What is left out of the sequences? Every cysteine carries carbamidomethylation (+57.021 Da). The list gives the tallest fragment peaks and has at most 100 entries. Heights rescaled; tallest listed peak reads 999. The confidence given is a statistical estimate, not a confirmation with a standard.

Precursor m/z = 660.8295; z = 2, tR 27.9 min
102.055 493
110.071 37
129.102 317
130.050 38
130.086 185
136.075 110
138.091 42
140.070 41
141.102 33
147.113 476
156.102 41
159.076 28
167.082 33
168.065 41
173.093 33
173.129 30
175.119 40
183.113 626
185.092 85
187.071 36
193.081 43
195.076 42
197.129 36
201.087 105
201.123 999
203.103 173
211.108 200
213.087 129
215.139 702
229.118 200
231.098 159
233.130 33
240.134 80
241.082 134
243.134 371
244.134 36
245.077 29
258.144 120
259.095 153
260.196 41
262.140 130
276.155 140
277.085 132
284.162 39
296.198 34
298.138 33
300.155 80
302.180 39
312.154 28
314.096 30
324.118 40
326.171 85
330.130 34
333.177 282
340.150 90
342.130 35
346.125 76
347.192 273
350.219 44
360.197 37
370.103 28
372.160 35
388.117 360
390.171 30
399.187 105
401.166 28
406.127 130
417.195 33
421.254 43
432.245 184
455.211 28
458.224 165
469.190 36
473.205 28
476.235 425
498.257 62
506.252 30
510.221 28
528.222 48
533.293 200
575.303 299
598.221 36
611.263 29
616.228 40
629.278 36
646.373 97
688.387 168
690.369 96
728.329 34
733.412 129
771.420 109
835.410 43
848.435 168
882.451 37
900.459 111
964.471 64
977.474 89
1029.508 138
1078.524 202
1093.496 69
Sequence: LETEDSLTVADK
How sure: 99%
Calculated monoisotopic mass: 1319.6456 Da
Matched intensity: 35%
Source protein: Uncharacterized protein (PTTT1_LOCUS34870, A0A8J9SRC8)
Measured neutral mass: 1319.644 Da
Stretches of unproven order: L1-E2
Peak identities: 215.139 a2, 102.055 imm E, 147.113 y1, 243.134 b2, 129.102 y1-H2O, 333.177 y3, 1078.524 y10, 533.293 y5, 130.086 y1-NH3, 432.245 y4, 848.435 y8, 262.140 y2, 733.412 y7, 646.373 y6, 977.474 y9, 326.171 b3-H2O, 346.125 TED internal, 417.195 DSLT internal, 455.211 b4-H2O

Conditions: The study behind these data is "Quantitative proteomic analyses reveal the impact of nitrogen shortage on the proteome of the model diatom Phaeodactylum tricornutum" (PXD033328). Material from Phaeodactylum tricornutum was analysed. The study provides a reference proteome of the model diatom Phaeodactylum tricornutum under nitrogen shortage. Cells were grown for 7 days in triplicate flasks in nitrogen-rich (10N10P) or nitrate-free (00N10P) artificial seawater medium, and proteomes were compared by label-free quantitative proteomics. Sample details: strain: Pt1 CCMP2561; material: cells; time: 7 days. Enzyme: trypsin. Instrument used: Q Exactive HF. Fragmentation used: HCD.